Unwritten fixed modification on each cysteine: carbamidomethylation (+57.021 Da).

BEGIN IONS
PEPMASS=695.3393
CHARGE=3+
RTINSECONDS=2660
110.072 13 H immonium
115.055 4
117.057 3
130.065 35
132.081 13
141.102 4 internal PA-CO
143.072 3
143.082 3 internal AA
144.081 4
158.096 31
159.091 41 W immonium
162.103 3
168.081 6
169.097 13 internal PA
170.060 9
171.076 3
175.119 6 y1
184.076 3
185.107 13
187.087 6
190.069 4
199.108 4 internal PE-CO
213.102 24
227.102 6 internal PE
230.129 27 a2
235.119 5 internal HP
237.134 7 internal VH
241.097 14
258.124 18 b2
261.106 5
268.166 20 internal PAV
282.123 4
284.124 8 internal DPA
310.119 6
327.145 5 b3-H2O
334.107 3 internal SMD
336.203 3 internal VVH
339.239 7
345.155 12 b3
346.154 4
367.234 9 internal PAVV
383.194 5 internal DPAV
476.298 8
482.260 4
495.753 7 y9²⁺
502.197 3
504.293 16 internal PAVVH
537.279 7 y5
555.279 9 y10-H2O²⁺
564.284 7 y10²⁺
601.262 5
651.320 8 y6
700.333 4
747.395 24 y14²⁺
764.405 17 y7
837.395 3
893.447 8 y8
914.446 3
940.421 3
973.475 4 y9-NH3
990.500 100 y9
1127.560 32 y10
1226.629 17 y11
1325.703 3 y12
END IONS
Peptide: WASMDPAVVHPELNGAAYR (prob. 0.99)
Chemical formula: C93H138N26O27S | Calculated mass: 2082.9945 Da | Error: +0.7 ppm | Cleavages seen: 12 of 18 | From protein: C-terminal-binding protein 1 (CTBP1, Q13363) | Residues: 362-380 | Organism: Homo sapiens | Residues whose order the peaks leave open: W1-A2, M4-D5, P6-A7, G15-Y18

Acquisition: The sample was sourced from Homo sapiens. Fragmentation used: HCD.